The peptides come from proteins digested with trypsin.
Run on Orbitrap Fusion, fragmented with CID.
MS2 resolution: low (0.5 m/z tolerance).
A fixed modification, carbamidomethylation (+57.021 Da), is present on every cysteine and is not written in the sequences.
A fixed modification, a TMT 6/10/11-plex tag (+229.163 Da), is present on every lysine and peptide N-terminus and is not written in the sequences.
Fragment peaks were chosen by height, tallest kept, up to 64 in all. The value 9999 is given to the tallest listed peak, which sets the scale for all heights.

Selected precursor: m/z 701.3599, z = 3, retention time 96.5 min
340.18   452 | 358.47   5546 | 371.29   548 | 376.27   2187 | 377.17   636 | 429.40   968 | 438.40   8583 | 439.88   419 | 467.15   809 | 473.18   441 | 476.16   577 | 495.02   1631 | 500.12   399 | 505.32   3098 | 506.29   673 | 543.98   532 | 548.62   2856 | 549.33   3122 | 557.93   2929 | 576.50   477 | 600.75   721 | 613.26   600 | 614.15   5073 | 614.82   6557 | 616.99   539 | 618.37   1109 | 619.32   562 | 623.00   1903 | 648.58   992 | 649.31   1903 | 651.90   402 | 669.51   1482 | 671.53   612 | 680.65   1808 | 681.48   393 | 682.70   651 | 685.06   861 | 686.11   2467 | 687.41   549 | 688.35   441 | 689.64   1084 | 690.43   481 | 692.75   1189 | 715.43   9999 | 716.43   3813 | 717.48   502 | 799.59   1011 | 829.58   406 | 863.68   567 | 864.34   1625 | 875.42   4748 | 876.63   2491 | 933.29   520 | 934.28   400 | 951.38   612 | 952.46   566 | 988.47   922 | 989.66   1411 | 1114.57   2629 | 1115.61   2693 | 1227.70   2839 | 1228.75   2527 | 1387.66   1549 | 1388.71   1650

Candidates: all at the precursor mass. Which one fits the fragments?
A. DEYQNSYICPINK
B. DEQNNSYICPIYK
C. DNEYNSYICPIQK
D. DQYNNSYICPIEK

D, namely DQYNNSYICPIEK.

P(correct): 99%
Marked peaks: 376.27: y1, 505.32: y2, 618.37: y3, 715.43: y4, 358.47: y4(2+), 875.42: y5, 438.40: y5(2+), 988.47: y6, 495.02: y6(2+), 576.50: y7(2+), 473.18: b2, 864.34: b5, 951.38: b6, 476.16: b6(2+), 1114.57: b7, 557.93: b7(2+), 1227.70: b8, 614.15: b8(2+), 1387.66: b9, 799.59: b11(2+), 467.15: b6-H2O(2+), 377.17: y1 13C, 506.29: y2 13C, 716.43: y4 13C, 1228.75: b8 13C, 1388.71: b9 13C